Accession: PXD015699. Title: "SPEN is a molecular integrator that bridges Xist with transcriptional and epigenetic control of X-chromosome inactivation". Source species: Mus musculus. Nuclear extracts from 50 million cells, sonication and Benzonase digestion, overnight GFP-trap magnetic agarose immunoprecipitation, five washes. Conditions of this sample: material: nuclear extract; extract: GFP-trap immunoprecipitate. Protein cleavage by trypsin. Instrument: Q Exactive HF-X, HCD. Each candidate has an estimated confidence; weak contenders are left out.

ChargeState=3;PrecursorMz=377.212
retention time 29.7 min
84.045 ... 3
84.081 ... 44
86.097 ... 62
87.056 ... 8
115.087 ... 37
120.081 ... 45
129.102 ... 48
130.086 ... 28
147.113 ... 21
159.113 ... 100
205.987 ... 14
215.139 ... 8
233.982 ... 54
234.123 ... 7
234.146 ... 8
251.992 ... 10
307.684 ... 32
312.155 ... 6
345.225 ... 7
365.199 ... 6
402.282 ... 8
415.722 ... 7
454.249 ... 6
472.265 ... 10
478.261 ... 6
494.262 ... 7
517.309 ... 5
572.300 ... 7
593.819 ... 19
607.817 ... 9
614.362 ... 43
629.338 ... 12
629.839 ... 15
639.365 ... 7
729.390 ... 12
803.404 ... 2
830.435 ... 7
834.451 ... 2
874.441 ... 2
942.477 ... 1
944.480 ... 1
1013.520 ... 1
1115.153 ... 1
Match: SVLTDPDKVR (confidence 99%)
Modifications: none
Formula: C48H84N14O17
Monoisotopic mass: 1128.6139 Da
Protein match: Lysine-specific demethylase 3A (Kdm3a, Q6PCM1)
Measured neutral mass: 1128.614 Da
Order not fixed by the main ion series: S1-V2, K8-V9
Explained peaks:
84.045 ... 3 <n/a>
84.081 ... 44 <imm K-NH3>
86.097 ... 62 <imm L/I>
87.056 ... 8 <n/a>
115.087 ... 37 <n/a>
120.081 ... 45 <n/a>
129.102 ... 48 <n/a>
130.086 ... 28 <n/a>
147.113 ... 21 <n/a>
159.113 ... 100 <a(2)>
205.987 ... 14 <n/a>
215.139 ... 8 <int. LT>
233.982 ... 54 <n/a>
234.123 ... 7 <n/a>
234.146 ... 8 <n/a>
251.992 ... 10 <n/a>
307.684 ... 32 <y(5)++>
312.155 ... 6 <n/a>
345.225 ... 7 <n/a>
365.199 ... 6 <y(6)++>
402.282 ... 8 <y(3)>
415.722 ... 7 <y(7)++>
454.249 ... 6 <n/a>
472.265 ... 10 <y(8)++>
478.261 ... 6 <b(9)++>
494.262 ... 7 <n/a>
517.309 ... 5 <y(4)>
572.300 ... 7 <n/a>
593.819 ... 19 <n/a>
607.817 ... 9 <n/a>
614.362 ... 43 <y(5)>
629.338 ... 12 <n/a>
629.839 ... 15 <n/a>
639.365 ... 7 <n/a>
729.390 ... 12 <y(6)>
803.404 ... 2 <n/a>
830.435 ... 7 <y(7)>
834.451 ... 2 <n/a>
874.441 ... 2 <n/a>
942.477 ... 1 <n/a>
944.480 ... 1 <n/a>
1013.520 ... 1 <n/a>
1115.153 ... 1 <n/a>